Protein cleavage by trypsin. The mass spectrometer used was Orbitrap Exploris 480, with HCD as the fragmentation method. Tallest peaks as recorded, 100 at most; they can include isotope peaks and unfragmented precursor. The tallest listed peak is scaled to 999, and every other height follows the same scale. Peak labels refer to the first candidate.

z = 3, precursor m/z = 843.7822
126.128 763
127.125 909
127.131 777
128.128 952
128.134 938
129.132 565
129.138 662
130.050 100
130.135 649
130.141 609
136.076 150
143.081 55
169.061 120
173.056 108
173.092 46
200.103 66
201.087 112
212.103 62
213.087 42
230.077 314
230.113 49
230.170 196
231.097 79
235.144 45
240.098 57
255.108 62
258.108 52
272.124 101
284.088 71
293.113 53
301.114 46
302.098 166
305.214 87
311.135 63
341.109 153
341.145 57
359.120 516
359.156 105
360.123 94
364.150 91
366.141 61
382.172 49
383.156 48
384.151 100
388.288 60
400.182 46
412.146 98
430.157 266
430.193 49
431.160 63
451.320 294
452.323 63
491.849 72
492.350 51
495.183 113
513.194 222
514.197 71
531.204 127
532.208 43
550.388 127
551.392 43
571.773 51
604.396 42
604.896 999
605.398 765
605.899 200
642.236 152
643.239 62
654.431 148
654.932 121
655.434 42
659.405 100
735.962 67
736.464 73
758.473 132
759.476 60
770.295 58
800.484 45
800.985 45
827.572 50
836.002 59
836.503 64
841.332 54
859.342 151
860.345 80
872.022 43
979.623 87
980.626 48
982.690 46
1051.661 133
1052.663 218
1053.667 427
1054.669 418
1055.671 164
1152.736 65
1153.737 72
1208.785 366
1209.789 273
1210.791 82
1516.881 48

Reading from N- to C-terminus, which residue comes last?
Lysine, symbol K.

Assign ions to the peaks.
126.128: tag reporter, 127.125: tag reporter, 127.131: tag reporter, 128.128: tag reporter, 128.134: tag reporter, 129.132: tag reporter, 129.138: tag reporter, 130.135: tag reporter, 130.141: tag reporter, 136.076: Imm-Y, 143.081: internal AA, 169.061: b2-H2O, 173.056: internal GD, 173.092: internal AT, 200.103: internal QA, 201.087: internal AE, 212.103: internal GAT-H2O, 213.087: internal TE-H2O, 230.077: internal GDG, 230.113: internal GAT, 231.097: internal TE, 240.098: internal EQ-H2O, 258.108: internal EQ, 272.124: internal AAE, 284.088: b3-H2O, 293.113: internal EY, 301.114: internal GDGA, 302.098: b3, 305.214: tag ion, 341.109: b4-H2O, 341.145: internal TEQ-H2O, 359.120: b4, 359.156: internal TEQ, 360.123: b4+i, 364.150: internal AEY, 400.182: internal EQAA, 412.146: b5-H2O, 430.157: b5, 430.193: internal ATEQ, 431.160: b5+i, 451.320: y1, 452.323: y1+i, 491.849: y3²⁺, 492.350: y3²⁺+i, 513.194: b6-H2O, 514.197: b6-H2O+i, 531.204: b6, 532.208: b6+i, 550.388: y2, 551.392: y2+i, 604.896: y5²⁺, 605.398: y5²⁺+i, 605.899: y5²⁺+2i, 642.236: b7-H2O, 643.239: b7-H2O+i, 654.431: y6²⁺, 654.932: y6²⁺+i, 655.434: y6²⁺+2i, 659.405: internal PEK(tmtpro), 735.962: y7²⁺, 736.464: y7²⁺+i, 758.473: internal VPEK(tmtpro), 759.476: internal VPEK(tmtpro)+i, 770.295: b8-H2O, 800.484: y8²⁺, 800.985: y8²⁺+i, 836.002: y9²⁺, 836.503: y9²⁺+i, 841.332: b9-H2O, 859.342: b9, 860.345: b9+i, 982.690: y3, 1208.785: y5, 1209.789: y5+i, 1210.791: y5+2i

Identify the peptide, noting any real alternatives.
1) (ac)-SGDGATEQAAEYVPEK(tmtpro)VK(tmtpro)	0.99

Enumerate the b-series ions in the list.
b3, b4, b5, b6 and b9.